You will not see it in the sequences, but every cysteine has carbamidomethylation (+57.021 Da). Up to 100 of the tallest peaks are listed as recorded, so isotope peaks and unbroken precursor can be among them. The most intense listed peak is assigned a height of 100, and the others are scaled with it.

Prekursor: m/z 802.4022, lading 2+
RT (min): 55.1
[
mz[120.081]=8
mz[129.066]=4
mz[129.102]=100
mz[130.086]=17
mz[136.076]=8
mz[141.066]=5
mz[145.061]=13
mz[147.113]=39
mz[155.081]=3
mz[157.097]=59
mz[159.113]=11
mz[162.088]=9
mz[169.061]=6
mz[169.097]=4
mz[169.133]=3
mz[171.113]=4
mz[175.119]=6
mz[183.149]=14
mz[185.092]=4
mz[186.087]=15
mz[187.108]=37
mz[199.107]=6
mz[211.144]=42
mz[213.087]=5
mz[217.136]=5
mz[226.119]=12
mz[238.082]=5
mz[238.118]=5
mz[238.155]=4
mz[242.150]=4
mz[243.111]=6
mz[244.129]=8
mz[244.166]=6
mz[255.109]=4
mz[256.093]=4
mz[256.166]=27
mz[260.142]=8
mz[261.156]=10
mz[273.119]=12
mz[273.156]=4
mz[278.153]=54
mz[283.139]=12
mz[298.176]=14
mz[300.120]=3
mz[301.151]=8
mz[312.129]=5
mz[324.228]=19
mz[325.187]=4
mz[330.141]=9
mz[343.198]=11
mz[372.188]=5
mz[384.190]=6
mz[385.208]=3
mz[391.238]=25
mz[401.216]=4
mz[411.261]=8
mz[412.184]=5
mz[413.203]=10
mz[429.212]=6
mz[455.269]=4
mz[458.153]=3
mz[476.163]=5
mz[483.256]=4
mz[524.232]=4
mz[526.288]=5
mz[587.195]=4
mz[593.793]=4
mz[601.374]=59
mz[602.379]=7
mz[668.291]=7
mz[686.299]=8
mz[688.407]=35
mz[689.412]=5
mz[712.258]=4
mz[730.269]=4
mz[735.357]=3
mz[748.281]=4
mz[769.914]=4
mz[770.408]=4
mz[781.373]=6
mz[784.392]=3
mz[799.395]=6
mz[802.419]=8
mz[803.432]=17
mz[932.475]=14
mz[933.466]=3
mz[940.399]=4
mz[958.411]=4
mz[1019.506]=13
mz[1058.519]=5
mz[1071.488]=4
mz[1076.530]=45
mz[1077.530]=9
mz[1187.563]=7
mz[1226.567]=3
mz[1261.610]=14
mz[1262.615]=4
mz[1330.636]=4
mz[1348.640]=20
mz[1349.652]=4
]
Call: GVVSGQGSEDSPLIMK (confidence 99%)
Modified residues: none; Molecular formula: C67H114N18O25S; Precursor mass error: -1.5 ppm; Share of listed intensity explained: 75%; Cleavages seen: 11 of 15; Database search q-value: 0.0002; Residues whose order the peaks leave open: G1-V2, G5-Q6, E9-D10, P12-L13
What each peak is:
mz,ion
147.113,y1 +K
278.153,y2 +M
391.238,y3 +I
601.374,y5 +PL
688.407,y6 +S
932.475,y8 +ED
1019.506,y9 +S
1076.530,y10 +G
1261.610,y12 +GQ
1348.640,y13 +S
157.097,b2 +GV
256.166,b3 +V
343.198,b4 +S
130.086,y1-NH3
260.142,y2-H2O
1058.519,y10-H2O
1187.563,y11-NH3
593.793,y11-H2O(2+)
1330.636,y13-H2O
238.155,b3-H2O
325.187,b4-H2O
129.102,a2
145.061,int. SG
159.113,int. VS-CO
169.097,int. VS-H2O
183.149,int. PL-CO
185.092,int. SP
186.087,int. GQ
187.108,int. VS
211.144,int. PL
226.119,int. VSG-H2O
243.111,int. GQG
244.129,int. VSG
255.109,int. SGQ-H2O
273.119,int. SGQ
298.176,int. SPL
300.120,int. DSP
324.228,int. PLI
330.141,int. SGQG
372.188,int. VSGQ
411.261,int. SPLI
413.203,int. DSPL
455.269,int. PLIM
602.379,y5 13C
689.412,y6 13C
1077.530,y10 13C
1262.615,y12 13C
1349.652,y13 13C

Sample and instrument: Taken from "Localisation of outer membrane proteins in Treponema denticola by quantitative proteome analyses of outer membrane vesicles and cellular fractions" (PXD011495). The sample comes from Treponema denticola ATCC 35405. Experimental condition: strain: ATCC 35405. Protease for the digest: trypsin. Spectrometer: Q Exactive.